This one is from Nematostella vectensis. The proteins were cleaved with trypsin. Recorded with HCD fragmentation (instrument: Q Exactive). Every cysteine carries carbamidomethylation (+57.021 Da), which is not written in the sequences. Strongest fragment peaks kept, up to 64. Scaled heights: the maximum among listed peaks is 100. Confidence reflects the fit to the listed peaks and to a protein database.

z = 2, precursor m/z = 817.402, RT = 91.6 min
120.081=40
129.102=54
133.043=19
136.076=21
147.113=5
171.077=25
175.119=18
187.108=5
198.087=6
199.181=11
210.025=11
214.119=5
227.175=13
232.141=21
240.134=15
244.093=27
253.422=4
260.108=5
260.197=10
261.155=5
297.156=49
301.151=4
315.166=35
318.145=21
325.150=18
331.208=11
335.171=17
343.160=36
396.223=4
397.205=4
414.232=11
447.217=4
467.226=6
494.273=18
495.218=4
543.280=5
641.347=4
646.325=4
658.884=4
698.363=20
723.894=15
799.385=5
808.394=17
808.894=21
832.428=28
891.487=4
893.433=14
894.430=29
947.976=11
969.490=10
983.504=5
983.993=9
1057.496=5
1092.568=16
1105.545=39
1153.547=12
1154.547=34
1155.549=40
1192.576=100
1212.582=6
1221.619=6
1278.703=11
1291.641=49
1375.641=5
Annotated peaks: y1+ +R 175.12; y2+ +G 232.14; y3+ +V 331.21; y4+ +Y 494.27; y5+ +F 641.35; y6+ +G 698.36; y11+ 1105.55; y12+ +S 1192.58; y13+ +V 1291.64; y13++ 646.33; b3+ +EGG 244.09; b4+ +V 343.16; b4-H2O+ 325.15; a4+ 315.17; prec-H2O++ 808.39; prec-NH3++ 808.89; VS internal 187.11; GGV internal 214.12; VGFY internal 467.23; immonium F 120.08; immonium Y 136.08
Potential peptides:
- EGGVVSGN(-17.03)GPVGFYVGR | 0.70
Measured neutral mass: 1632.789 Da